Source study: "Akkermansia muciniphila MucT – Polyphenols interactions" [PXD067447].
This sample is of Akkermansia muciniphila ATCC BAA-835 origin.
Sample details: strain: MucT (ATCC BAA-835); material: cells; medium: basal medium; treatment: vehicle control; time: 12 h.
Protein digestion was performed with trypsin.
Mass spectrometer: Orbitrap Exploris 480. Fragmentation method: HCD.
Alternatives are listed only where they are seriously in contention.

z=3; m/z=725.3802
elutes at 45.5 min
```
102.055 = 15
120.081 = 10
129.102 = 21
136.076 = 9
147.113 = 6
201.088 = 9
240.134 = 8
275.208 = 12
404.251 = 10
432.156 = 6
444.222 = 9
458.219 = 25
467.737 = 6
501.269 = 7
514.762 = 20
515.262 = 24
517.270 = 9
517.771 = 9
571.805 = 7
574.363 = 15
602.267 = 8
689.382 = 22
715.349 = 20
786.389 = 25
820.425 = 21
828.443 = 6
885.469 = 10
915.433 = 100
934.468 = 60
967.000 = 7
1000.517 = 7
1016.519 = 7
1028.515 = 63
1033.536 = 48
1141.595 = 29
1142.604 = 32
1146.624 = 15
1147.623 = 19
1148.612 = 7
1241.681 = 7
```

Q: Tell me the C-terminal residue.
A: Lysine, i.e. K.

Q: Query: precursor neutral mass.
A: Using (m/z − 1.00728) × 3, the mass is 2173.119 Da.

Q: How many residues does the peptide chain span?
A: Number of residues: 19.

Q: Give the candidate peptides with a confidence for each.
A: GRWDSIAELLVNMDAVEKK
Estimated probability: 99%

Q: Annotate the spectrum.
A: 102.055 is Imm-E; 129.102 is y1-18; 147.113 is y1; 201.088 is internal AE; 275.208 is y2; 404.251 is y3; 432.156 is internal NMDA; 458.219 is b8(2+); 467.737 is y8(2+); 514.762 is b9(2+); 515.262 is b9(2+)+i; 517.270 is y9(2+); 517.771 is y9(2+)+i; 602.267 is b5; 689.382 is y6; 715.349 is b6; 786.389 is b7; 820.425 is y7; 915.433 is b8; 934.468 is y8; 1000.517 is a9; 1028.515 is b9; 1033.536 is y9; 1141.595 is b10; 1142.604 is b10+i; 1146.624 is y10; 1147.623 is y10+i

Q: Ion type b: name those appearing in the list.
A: b5, b6, b7, b8, b9 and b10.

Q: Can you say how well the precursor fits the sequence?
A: Calculated m/z: 725.3807; error: -0.6 ppm.

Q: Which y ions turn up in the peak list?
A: y1, y2, y3, y6, y7, y8, y9 and y10.

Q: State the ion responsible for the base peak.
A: Ion b8 is the peak at m/z 915.433: the first 8 residues (GRWDSIAE), charge 1+.